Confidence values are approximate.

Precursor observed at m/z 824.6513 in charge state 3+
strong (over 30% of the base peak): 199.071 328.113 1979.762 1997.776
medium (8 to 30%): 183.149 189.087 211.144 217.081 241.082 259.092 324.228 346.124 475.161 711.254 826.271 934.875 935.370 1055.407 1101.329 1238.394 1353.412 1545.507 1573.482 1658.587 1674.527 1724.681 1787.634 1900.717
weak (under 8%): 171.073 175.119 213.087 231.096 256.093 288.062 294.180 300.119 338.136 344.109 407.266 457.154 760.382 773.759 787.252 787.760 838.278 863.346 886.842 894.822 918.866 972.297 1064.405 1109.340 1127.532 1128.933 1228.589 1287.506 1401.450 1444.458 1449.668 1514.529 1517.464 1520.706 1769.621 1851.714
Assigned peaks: 175.119 (y1), 711.254 (y3), 826.271 (y4), 1101.329 (y6), 1238.394 (y7), 1353.412 (y8), 1573.482 (y10), 787.252 (y10++), 1674.527 (y11), 1787.634 (y12), 1900.717 (y13), 1997.776 (y14), 217.081 (b2), 346.124 (b3), 475.161 (b4), 1769.621 (y12-H2O), 1979.762 (y14-H2O), 1055.407 (y15-NH3++), 199.071 (b2-H2O), 328.113 (b3-H2O), 457.154 (b4-H2O), 189.087 (a2), 183.149 (internal PL-CO), 211.144 (internal PL), 213.087 (internal TE-H2O), 231.096 (internal TE), 241.082 (internal EE-H2O), 259.092 (internal EE), 324.228 (internal PLL)
Match: DTEEPLLTGYDHC(+57.02)DDC(+305.07)QR (prob. 90%)
Modifications: carbamidomethylation on C13 and glutathionylation on C16 | Error: +0.4 ppm | Share of listed intensity explained: 71% | Backbone bonds with an ion: 13 of 17 | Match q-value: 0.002 | From protein: CENP-V/GFA domain-containing protein (SMACR_06573, A0A8S8ZSD7) | Residues: 18-35 | Order not shown by the fragments: D1-T2, G9-Y10, C13-D14, C16-Q17

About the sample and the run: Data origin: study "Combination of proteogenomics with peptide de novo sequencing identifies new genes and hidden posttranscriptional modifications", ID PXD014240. In terms of species, the sample is from Sordaria macrospora. Conditions of this sample: strain: R19027 (wild type); genotype: wild type; genome: PRJNA391581; material: mycelium; time: 7 days; medium: BMM liquid medium; method: trypsin digestion, pH 8. Cleaved with trypsin.